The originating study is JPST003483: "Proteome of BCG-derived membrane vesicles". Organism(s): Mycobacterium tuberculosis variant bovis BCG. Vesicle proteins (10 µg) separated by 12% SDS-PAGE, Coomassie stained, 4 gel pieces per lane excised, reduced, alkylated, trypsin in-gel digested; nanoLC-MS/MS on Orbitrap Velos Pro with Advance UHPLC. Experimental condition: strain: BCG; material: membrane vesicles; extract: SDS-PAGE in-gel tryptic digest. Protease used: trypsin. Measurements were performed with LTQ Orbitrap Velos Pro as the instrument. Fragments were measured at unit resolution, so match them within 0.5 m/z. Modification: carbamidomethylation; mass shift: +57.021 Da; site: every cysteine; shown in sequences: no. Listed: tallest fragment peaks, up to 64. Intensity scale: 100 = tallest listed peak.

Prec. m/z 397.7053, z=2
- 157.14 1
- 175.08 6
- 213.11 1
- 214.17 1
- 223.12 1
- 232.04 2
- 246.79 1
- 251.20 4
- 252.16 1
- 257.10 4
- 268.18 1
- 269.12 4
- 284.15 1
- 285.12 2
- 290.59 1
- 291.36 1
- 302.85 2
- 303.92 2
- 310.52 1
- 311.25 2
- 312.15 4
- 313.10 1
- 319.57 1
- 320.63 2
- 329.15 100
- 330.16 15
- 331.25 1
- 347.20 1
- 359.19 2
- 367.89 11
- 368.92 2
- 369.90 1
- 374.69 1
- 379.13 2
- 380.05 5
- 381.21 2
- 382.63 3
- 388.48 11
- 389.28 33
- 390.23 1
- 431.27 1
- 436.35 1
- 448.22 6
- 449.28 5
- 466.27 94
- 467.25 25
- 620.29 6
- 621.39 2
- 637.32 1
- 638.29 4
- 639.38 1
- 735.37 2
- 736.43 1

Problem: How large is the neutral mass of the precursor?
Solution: Evaluating 2 × (m/z − 1.00728) gives 793.396 Da.

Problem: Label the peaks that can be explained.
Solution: 175.08 y1, 466.27 y4, 638.29 y6, 329.15 y3 or b3, 388.48 parent-H2O++, 467.25 y4 iso1, 639.38 y6 iso1

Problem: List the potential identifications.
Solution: RGDHPGR [99%]

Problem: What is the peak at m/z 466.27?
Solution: m/z 466.27 = y4; the last 4 residues (HPGR), charge 1+.